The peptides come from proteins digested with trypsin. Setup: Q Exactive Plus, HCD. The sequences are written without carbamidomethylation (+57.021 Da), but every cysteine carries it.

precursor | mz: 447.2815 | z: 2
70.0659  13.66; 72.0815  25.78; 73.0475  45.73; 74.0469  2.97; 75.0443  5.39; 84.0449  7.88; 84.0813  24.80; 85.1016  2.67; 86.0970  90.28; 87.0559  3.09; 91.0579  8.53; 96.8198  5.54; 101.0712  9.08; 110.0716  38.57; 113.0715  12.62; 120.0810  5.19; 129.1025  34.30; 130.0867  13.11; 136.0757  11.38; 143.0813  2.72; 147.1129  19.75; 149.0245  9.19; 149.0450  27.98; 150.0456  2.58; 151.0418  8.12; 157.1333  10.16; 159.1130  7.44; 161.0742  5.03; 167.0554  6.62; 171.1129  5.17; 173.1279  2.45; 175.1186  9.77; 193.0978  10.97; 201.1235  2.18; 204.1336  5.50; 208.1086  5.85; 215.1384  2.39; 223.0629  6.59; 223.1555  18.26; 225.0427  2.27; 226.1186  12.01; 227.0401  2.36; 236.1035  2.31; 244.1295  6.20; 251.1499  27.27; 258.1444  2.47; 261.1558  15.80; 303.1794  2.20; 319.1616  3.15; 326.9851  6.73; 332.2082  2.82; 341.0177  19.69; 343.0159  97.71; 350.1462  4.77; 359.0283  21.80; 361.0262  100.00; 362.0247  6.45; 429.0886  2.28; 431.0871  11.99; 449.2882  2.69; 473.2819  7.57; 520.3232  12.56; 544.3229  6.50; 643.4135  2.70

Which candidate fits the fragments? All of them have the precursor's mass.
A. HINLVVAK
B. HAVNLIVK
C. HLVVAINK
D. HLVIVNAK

Candidate C, HLVVAINK.

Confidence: 99%
Annotation: imm(L/I) 86.0970, imm(H) 110.0716, y1-H2O 129.1025, b2 251.1499, imm(V) 72.0815, imm(K-NH3) 84.0813, y1 147.1129, a2 223.1555, y2 261.1558, y1-NH3 130.0867, b5 520.3232, y2-NH3 244.1295, imm(N) 87.0559, b3-H2O 332.2082, y6 643.4135, b4 449.2882